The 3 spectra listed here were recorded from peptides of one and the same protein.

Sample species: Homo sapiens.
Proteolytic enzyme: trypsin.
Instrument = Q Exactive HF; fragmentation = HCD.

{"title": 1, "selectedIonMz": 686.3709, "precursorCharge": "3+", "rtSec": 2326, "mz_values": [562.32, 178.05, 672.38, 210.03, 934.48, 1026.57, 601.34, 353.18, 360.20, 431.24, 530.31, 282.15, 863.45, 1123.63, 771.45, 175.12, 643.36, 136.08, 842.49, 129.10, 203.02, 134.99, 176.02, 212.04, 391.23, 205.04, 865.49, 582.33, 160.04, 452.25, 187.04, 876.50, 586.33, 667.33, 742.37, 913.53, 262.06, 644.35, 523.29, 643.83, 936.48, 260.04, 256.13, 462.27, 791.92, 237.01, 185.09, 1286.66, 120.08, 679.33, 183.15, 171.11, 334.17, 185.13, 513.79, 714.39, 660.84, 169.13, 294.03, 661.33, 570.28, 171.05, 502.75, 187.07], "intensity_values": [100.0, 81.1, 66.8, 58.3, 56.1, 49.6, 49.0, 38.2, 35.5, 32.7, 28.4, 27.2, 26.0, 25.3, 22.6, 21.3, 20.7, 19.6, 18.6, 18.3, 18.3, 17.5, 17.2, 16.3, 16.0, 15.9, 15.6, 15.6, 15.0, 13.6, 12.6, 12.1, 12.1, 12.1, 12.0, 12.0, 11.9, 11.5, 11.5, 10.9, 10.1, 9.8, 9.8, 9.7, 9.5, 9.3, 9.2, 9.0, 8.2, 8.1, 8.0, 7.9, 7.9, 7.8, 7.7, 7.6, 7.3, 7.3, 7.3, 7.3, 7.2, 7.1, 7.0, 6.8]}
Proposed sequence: LAAC[+57.0215]GPPPVAPP[+15.9949]AAVAAVAGGAR (confidence 90%)
Marked peaks:
- 171.11: int. VA
- 175.12: y1
- 185.09: int. P[+15.9949]A
- 185.13: b2
- 256.13: int. P[+15.9949]AA
- 282.15: int. APP[+15.9949]
- 353.18: int. APP[+15.9949]A
- 360.20: y4
- 391.23: int. PPPV
- 431.24: y5
- 452.25: int. PP[+15.9949]AAV
- 462.27: int. PPPVA
- 513.79: y12^2
- 523.29: int. PP[+15.9949]AAVA
- 530.31: y6
- 562.32: y13^2
- 570.28: b6
- 601.34: y7
- 667.33: b7
- 672.38: y8
- 771.45: y9
- 842.49: y10
- 863.45: b9
- 913.53: y11
- 934.48: b10
- 1026.57: y12
- 1123.63: y13
- 1286.66: b14

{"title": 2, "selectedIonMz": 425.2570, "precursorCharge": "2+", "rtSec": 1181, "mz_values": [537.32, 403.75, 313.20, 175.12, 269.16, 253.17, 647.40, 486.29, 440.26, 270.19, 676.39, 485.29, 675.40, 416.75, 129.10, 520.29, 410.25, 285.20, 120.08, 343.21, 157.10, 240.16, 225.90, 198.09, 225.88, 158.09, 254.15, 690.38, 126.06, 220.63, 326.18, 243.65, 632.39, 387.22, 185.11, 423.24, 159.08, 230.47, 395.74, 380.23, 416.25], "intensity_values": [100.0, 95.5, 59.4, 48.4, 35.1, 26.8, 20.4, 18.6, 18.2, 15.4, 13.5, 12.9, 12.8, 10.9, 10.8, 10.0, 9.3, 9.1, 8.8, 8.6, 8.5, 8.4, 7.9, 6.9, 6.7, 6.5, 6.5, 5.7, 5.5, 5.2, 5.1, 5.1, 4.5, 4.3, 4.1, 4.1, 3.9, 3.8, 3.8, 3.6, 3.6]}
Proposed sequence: [+43.0058]-LRPPPAR (confidence 90%)
Marked peaks:
- 129.10: a1
- 157.10: b1
- 158.09: y1-NH3
- 175.12: y1
- 220.63: y4^2
- 254.15: b4^2
- 269.16: y5^2
- 285.20: a2
- 313.20: b2
- 326.18: y3-NH3
- 343.21: y3
- 410.25: b3
- 416.25: p-H2O^2
- 416.75: p-NH3^2
- 423.24: y4-NH3
- 440.26: y4
- 520.29: y5-NH3
- 537.32: y5
- 647.40: a6
- 675.40: b6
- 676.39: y6-NH3

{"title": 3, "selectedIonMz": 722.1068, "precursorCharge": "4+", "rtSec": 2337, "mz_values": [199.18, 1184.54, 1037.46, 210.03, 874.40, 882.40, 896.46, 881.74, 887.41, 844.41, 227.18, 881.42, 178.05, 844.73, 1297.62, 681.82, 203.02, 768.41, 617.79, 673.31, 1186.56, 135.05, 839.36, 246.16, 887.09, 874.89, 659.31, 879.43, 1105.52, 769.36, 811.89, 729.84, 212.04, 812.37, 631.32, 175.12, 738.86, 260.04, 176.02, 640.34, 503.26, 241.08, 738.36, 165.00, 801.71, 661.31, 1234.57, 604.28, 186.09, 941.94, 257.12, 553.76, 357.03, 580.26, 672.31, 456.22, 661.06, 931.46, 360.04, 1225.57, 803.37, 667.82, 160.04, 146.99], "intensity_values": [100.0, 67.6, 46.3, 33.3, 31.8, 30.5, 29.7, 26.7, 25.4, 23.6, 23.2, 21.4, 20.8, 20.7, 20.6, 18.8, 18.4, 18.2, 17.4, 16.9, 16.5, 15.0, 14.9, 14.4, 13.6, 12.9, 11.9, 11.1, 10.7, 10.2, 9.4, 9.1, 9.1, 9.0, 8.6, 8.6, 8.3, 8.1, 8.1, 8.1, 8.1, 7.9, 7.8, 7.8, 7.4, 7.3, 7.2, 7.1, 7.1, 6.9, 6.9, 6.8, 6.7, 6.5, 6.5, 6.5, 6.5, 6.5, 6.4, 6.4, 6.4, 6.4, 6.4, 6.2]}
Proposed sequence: LIQGAPTIRGDPECHLFYNEQQEAR (confidence 99%)
Marked peaks:
- 175.12: y1
- 199.18: a2
- 227.18: b2
- 246.16: y2
- 257.12: int. QGA
- 503.26: y4
- 580.26: int. PECHL
- 631.32: y5
- 640.34: int. PTIRGD
- 769.36: y19^3
- 801.71: y20^3
- 874.40: y7
- 882.40: y14^2
- 887.09: y23^3
- 1037.46: y8
- 1184.54: y9
- 1297.62: y10

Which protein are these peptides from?
Insulin-like growth factor-binding protein 2 (IGFBP2, P18065).

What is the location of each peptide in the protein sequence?
LAACGPPPVAPPAAVAAVAGGAR (50-72), LRPPPAR (218-224), LIQGAPTIRGDPECHLFYNEQQEAR (293-317).

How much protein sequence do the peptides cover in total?
Coverage: 55 of 325 residues, 17%.